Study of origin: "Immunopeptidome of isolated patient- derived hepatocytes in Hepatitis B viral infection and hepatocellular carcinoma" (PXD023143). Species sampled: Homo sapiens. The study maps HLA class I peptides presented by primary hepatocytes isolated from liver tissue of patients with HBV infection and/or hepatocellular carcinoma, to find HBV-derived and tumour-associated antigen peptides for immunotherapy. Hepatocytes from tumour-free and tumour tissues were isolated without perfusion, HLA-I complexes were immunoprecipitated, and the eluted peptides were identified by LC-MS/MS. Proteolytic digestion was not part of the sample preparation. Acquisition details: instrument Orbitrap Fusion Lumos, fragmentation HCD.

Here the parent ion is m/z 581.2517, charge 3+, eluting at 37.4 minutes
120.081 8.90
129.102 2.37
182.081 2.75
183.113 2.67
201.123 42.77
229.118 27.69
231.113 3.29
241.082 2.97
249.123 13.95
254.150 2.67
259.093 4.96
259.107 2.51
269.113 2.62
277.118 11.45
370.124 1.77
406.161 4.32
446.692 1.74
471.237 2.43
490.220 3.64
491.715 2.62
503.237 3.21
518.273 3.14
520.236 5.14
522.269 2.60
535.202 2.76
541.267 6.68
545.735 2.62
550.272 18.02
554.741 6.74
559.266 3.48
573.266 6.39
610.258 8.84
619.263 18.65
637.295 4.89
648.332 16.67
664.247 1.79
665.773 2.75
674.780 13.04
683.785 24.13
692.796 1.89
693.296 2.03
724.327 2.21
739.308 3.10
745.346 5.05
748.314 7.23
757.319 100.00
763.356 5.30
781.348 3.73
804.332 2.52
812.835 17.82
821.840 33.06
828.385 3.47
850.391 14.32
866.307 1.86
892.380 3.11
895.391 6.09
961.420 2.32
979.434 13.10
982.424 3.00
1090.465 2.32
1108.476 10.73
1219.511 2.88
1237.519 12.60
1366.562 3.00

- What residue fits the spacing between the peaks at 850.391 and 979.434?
  Here the gap is 129.043, a match for glutamate (E) with its residue mass of 129.043.

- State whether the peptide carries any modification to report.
  No, none to report.

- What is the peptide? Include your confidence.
  VEFEEEESDKRESE - 99%

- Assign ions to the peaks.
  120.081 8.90 imm. F
129.102 2.37 ?
182.081 2.75 ?
183.113 2.67 ?
201.123 42.77 a2+
229.118 27.69 b2+
231.113 3.29 ?
241.082 2.97 internal EE-H2O
249.123 13.95 internal EF-CO
254.150 2.67 ?
259.093 4.96 internal EE
259.107 2.51 internal EF-H2O
269.113 2.62 ?
277.118 11.45 internal EF
370.124 1.77 ?
406.161 4.32 internal EFE
446.692 1.74 ?
471.237 2.43 ?
490.220 3.64 y8++
491.715 2.62 ?
503.237 3.21 ?
518.273 3.14 ?
520.236 5.14 y4+
522.269 2.60 ?
535.202 2.76 internal EFEE
541.267 6.68 ?
545.735 2.62 y9-H2O++
550.272 18.02 ?
554.741 6.74 y9++
559.266 3.48 ?
573.266 6.39 ?
610.258 8.84 y10-H2O++
619.263 18.65 y10++
637.295 4.89 ?
648.332 16.67 y5+
664.247 1.79 ?
665.773 2.75 ?
674.780 13.04 y11-H2O++
683.785 24.13 y11++
692.796 1.89 ?
693.296 2.03 ?
724.327 2.21 ?
739.308 3.10 ?
745.346 5.05 y6-H2O+
748.314 7.23 y12-H2O++
757.319 100.00 y12++
763.356 5.30 y6+
781.348 3.73 ?
804.332 2.52 ?
812.835 17.82 y13-H2O++
821.840 33.06 y13++
828.385 3.47 ?
850.391 14.32 y7+
866.307 1.86 ?
892.380 3.11 ?
895.391 6.09 ?
961.420 2.32 y8-H2O+
979.434 13.10 y8+
982.424 3.00 ?
1090.465 2.32 y9-H2O+
1108.476 10.73 y9+
1219.511 2.88 y10-H2O+
1237.519 12.60 y10+
1366.562 3.00 y11+

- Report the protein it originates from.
  Methylcrotonoyl-CoA carboxylase subunit alpha, mitochondrial (MCCC1, Q96RQ3), residues 712 to 725.

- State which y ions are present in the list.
  y4, y5, y6, y7, y8, y9, y10, y11, y12 and y13.

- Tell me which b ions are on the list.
  b2.

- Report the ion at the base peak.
  The peak at m/z 757.319 is y12++: the last 12 residues (FEEEESDKRESE), charge 2+.